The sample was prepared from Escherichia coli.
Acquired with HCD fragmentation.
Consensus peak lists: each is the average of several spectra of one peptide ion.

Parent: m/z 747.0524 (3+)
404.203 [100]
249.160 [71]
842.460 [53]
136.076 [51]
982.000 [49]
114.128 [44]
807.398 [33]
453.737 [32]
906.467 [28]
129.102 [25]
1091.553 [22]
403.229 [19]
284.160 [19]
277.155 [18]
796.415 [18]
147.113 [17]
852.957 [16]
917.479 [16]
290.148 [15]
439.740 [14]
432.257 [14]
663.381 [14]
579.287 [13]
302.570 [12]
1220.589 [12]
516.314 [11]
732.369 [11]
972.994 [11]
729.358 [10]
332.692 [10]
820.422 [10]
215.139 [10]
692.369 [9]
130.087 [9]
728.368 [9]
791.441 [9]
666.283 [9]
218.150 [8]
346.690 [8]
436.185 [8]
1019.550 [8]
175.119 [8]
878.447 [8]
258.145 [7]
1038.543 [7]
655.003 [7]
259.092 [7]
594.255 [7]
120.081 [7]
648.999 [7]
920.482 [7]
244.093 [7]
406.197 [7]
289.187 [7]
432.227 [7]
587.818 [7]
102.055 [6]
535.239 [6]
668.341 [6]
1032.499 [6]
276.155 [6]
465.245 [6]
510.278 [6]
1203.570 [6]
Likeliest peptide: YIEELKQFRPDILSAC(+57.02)EK
Match confidence: 0.99
Mods: carbamidomethylation on C16
Calculated monoisotopic mass: 2238.1355 Da
Cleavages seen: 13 of 17
Fragment assignments:
* 102.06 = Imm-E
* 120.08 = Imm-F
* 129.10 = y1-H2O
* 130.09 = y1-NH3
* 136.08 = Imm-Y
* 147.11 = y1
* 249.16 = a2
* 258.15 = y2-H2O
* 276.16 = y2
* 277.16 = b2
* 406.20 = b3
* 436.19 = y3
* 535.24 = b4
* 594.26 = y5
* 655.00 = y16+++
* 668.34 = y11++
* 732.37 = y12++
* 796.42 = y13++
* 820.42 = y7
* 852.96 = y14++
* 917.48 = y15++
* 972.99 = y16-H2O++
* 982.00 = y16++
* 1032.50 = y9
* 1038.54 = y17++